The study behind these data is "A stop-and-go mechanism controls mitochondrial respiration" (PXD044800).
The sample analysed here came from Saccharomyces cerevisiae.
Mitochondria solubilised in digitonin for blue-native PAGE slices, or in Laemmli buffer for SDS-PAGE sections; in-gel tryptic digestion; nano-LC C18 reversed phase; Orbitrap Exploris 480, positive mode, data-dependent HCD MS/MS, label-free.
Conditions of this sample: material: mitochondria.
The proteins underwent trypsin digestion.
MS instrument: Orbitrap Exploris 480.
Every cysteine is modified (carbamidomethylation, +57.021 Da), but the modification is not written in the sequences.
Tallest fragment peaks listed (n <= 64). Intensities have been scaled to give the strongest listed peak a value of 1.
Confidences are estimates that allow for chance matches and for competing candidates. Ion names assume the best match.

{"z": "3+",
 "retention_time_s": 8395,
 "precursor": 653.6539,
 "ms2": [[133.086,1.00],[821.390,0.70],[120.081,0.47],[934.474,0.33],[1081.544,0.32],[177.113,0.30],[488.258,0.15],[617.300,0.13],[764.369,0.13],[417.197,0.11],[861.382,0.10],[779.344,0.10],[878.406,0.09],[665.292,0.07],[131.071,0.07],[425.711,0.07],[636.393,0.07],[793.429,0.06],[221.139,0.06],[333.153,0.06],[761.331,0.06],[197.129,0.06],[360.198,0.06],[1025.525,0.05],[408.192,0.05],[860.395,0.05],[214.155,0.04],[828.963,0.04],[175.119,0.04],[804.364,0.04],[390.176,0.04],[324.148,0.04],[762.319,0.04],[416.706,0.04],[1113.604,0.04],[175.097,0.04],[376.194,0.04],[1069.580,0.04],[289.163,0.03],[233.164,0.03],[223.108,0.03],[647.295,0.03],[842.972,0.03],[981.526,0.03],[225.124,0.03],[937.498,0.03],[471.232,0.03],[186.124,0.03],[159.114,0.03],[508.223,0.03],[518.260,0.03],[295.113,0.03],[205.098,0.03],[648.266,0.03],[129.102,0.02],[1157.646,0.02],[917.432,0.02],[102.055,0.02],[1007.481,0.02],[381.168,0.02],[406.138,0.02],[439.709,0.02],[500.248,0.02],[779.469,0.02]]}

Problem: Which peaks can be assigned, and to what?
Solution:
- 102.055: E immonium
- 120.081: F immonium
- 175.119: y1
- 205.098: internal GF
- 214.155: a2
- 225.124: b2-NH3
- 289.163: y2
- 295.113: internal FM[Oxidation]
- 360.198: y3
- 471.232: y4-NH3
- 488.258: y4
- 500.248: b4-H2O
- 508.223: internal FM[Oxidation]NV
- 518.260: b4
- 617.300: y5
- 648.266: b5-NH3
- 665.292: b5
- 761.331: b6-H2O
- 762.319: b6-NH3
- 764.369: y6
- 779.344: b6
- 804.364: y7-NH3
- 821.390: y7
- 860.395: b7-H2O
- 861.382: b7-NH3
- 878.406: b7
- 934.474: y8
- 1081.544: y9

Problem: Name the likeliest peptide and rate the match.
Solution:
1. QIEFM[Oxidation]NVFLGFEQANR: firm